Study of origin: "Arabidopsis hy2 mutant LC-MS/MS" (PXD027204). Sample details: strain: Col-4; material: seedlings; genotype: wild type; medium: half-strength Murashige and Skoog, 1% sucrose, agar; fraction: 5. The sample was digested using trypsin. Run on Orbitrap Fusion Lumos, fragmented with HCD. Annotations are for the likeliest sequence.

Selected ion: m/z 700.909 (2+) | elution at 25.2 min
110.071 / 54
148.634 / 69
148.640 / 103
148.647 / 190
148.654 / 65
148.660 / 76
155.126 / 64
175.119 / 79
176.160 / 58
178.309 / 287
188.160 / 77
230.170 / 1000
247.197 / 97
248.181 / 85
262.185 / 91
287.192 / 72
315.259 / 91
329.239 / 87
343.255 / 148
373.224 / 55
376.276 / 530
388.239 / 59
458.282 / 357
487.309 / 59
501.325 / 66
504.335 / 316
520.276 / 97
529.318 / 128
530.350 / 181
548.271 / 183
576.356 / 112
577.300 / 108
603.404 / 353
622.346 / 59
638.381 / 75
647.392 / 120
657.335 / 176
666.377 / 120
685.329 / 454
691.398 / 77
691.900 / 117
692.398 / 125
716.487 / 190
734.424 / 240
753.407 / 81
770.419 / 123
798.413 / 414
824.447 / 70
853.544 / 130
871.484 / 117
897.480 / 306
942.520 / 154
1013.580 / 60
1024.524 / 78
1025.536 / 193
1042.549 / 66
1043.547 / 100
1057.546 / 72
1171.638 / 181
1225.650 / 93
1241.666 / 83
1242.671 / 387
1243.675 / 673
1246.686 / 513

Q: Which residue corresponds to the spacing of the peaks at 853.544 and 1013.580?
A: The separation is 160.036, consistent with cysteine (C) with carbamidomethylation at residue mass 160.031.

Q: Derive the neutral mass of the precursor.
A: Take the m/z, subtract 1.00728, multiply what remains by 2, and you get 1399.803 Da.

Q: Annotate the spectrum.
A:
376.276: y1 +K(tmt)
504.335: y2 +Q
603.404: y3 +V
716.487: y4 +L
853.544: y5 +H
1013.580: y6 +C(cam)
287.192: b1 +(tmt)-G
388.239: b2 +T
548.271: b3 +C(cam)
685.329: b4 +H
798.413: b5 +L
897.480: b6 +V
1025.536: b7 +Q
487.309: y2-NH3
520.276: a3
657.335: a4
770.419: a5
691.900: parent-H2O²⁺
692.398: parent-NH3²⁺
110.071: imm H
230.170: intact tag

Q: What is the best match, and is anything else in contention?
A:
1) (tmt)-GTC(cam)HLVQK(tmt): 0.99